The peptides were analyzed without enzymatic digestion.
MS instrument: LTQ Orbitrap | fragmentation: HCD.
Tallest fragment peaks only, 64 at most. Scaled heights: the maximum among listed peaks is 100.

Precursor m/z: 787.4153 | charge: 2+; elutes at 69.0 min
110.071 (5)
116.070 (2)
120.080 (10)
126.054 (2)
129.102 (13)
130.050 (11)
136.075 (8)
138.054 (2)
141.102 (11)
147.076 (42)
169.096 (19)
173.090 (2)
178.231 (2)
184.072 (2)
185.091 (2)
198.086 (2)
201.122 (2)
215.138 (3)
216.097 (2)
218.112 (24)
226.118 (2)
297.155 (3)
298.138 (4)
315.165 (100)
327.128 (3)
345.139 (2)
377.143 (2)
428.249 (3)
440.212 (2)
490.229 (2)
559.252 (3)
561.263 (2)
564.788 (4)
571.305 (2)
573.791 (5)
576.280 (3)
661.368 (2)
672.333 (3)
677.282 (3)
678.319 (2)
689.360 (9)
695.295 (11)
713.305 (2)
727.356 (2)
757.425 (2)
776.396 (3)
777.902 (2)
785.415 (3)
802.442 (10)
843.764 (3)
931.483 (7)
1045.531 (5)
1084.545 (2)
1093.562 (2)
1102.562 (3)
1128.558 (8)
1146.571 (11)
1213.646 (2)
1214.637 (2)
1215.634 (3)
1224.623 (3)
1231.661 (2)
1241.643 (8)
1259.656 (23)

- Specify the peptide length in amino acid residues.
  14 residues long.

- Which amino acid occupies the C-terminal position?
  Glutamine, Q.

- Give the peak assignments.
  y1 +Q: 147.076
y2 +A: 218.112
y4 +LP: 428.249
b3 +KAD: 315.165
b5 +NF: 576.280
b6 +L: 689.360
b7 +L: 802.442
b8 +E: 931.483
b9 +N: 1045.531
b10 +T: 1146.571
b10++: 573.791
b11 +L: 1259.656
y1-NH3: 130.050
b3-H2O: 297.155
b3-NH3: 298.138
b5-NH3: 559.252
b6-NH3: 672.333
b7-NH3: 785.415
b10-H2O: 1128.558
b10-H2O++: 564.788
b11-H2O: 1241.643
a6: 661.368
a11: 1231.661
int(PA-CO): 141.102
int(PA): 169.096
int(NT-H2O): 198.086
int(TL): 215.138
int(NT): 216.097
int(ENT-H2O): 327.128
int(ENT): 345.139
int(DNF): 377.143
int(DNFL): 490.229
imm. F: 120.080

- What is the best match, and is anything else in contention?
  KADNFLLENTLPAQ 99%

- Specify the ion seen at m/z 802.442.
  The ion observed at m/z 802.442 is b7. It represents the first 7 residues (KADNFLL), charge 1+.

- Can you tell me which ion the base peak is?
  The peak at m/z 315.165 is assigned to b3, which represents the first 3 residues (KAD), charge 1+.